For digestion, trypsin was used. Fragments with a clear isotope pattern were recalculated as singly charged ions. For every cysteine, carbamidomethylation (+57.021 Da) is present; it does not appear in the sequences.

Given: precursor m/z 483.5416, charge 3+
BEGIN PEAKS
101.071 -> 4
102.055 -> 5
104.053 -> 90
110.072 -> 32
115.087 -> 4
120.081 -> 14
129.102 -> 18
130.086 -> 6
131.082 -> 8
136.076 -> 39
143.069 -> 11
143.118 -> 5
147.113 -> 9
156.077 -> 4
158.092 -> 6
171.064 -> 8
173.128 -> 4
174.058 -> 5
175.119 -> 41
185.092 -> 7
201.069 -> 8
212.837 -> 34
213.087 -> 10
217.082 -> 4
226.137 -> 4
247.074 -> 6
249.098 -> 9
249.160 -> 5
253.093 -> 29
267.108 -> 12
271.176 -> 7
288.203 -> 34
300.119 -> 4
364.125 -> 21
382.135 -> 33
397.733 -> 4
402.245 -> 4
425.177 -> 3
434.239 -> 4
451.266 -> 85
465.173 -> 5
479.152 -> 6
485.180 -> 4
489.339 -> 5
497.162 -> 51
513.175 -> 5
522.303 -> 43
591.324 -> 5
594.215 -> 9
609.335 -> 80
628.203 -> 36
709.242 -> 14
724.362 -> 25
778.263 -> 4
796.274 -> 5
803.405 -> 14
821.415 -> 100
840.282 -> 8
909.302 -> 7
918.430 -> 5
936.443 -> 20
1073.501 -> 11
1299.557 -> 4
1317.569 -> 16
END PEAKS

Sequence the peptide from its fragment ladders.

The precursor appears at m/z 483.5416 with charge 3+; its neutral mass is 1447.603 Da.

From the C-terminus, the y series, with water plus one proton (19.018) as its origin:
y1 175.119: +156.101 = R
y2 288.203: +113.084 = L/I
y3 451.266: +163.063 = Y
y4 522.303: +71.037 = A
y5 609.335: +87.032 = S
y6 724.362: +115.027 = D
y7 821.415: +97.053 = P
y8 936.443: +115.028 = D
y9 1073.501: +137.058 = H
y11 1317.569: +244.068 = tentatively D + E, order unknown
From the last y ion to the whole peptide (MH+): 131.04 = M

b ladder from the N-terminus, baseline proton = 1.007:
b2 247.074: +246.067 = tentatively D + M, order unknown
b4 513.175: +266.101 = tentatively E + H, order unknown
b5 628.203: +115.028 = D
b7 840.282: +212.079 = tentatively D + P, order unknown

Across the two ladders, b 247.074 to the complement of y 1317.569: 115.03 = D
Across the two ladders, b 247.074 to the complement of y 1073.501: 129.04 = E

We match the spectrum to MDEHDPDSAYLR, calculated mass 1447.604 Da. The ladders do not distinguish L from I.

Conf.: 99%
Fragment ions: y7 (821.415); imm. M (104.053); y3 (451.266); y5 (609.335); int. DEHD (497.162); y4 (522.303); y1 (175.119); imm. Y (136.076); b5 (628.203); y2 (288.203); int. DEH (382.135); imm. H (110.072); int. HD (253.093); y6 (724.362); int. DEH-H2O (364.125); y8 (936.443); y11 (1317.569); y7-H2O (803.405); int. EH (267.108); y9 (1073.501); int. DP (213.087); int. EH-H2O (249.098); b7 (840.282); y2-NH3 (271.176); int. DP-CO (185.092); b8-H2O (909.302); y1-NH3 (158.092); b2 (247.074); b4 (513.175); int. HDPD (465.173); y5-H2O (591.324); y8-H2O (918.430); imm. E (102.055); y11-H2O (1299.557); y3^2 (226.137); a4 (485.180); y3-NH3 (434.239); int. PDS (300.119)